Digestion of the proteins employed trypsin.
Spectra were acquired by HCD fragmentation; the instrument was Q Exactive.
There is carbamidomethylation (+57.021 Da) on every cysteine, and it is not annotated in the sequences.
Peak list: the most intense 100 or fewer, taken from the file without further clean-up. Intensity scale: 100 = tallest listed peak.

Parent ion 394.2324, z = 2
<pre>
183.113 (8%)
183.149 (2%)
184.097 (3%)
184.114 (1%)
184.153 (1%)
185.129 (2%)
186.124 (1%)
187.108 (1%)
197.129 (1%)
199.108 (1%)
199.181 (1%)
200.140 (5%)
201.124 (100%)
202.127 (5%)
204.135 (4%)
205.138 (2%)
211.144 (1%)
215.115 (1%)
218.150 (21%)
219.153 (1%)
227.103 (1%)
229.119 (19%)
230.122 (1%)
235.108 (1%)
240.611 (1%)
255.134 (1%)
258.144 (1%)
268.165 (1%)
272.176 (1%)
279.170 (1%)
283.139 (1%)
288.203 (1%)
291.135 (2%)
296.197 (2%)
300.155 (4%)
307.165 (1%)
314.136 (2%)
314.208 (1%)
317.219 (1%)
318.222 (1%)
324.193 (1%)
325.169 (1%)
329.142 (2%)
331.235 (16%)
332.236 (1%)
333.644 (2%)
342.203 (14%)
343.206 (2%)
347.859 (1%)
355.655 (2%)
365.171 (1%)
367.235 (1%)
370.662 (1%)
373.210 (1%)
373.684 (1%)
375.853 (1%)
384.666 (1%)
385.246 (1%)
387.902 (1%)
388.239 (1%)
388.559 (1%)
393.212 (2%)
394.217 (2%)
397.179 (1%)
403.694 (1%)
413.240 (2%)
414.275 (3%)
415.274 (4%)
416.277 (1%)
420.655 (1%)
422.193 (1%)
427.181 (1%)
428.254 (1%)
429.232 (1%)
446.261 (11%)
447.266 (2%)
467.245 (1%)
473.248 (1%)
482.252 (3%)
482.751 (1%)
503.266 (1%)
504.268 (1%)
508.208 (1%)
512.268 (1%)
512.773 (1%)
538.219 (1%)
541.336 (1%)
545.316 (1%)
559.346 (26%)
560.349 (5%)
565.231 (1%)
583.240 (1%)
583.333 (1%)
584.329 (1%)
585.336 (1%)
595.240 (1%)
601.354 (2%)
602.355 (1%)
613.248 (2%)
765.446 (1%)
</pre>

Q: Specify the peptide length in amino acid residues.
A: The peptide has 7 residues.

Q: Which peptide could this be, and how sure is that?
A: VEIEIGK, 95%

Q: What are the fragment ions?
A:
mz,ion
204.135,y(2) +GK
317.219,y(3) +I
446.261,y(4) +E
559.346,y(5) +I
229.119,b(2) +VE
342.203,b(3) +I
584.329,b(5) +EI
186.124,y(2)-H2O
187.108,y(2)-NH3
428.254,y(4)-H2O
429.232,y(4)-NH3
541.336,y(5)-H2O
324.193,b(3)-H2O
201.124,a(2)
314.208,a(3)
300.155,int(EIG)
413.240,int(IEIG)
202.127,a(2) iso1
205.138,y(2) iso1
230.122,b(2) iso1
343.206,b(3) iso1
447.266,y(4) iso1
560.349,y(5) iso1
585.336,b(5) iso1

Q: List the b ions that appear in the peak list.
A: b2, b3 and b5.